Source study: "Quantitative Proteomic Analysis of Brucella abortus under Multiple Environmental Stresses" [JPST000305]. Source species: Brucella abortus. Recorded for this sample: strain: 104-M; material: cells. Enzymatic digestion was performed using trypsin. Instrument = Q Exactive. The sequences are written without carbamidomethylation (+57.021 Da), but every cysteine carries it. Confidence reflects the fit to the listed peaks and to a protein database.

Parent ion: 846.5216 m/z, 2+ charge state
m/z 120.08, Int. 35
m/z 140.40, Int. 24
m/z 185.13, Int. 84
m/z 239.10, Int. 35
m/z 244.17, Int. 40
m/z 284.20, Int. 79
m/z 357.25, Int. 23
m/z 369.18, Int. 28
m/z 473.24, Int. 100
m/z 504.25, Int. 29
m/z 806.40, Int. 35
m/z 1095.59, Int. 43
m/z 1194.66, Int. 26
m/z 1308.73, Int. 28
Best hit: IAVLEQDVQILLLPK
P(correct): 0.90
Alternative assignments: none in contention
Modified residues: none
Theoretical neutral mass: 1691.0233 Da
Bonds covered: 4 of 14
Source protein: Peptide chain release factor 1 (prfA, Q57B22)
Taxon: Brucella abortus
Neutral mass: 1691.029 Da
Order not fixed by the main ion series: I1-A2, L4-L12, P14-K15
Fragment matches: 185.13: b2; 284.20: b3; 244.17: y2; 357.25: y3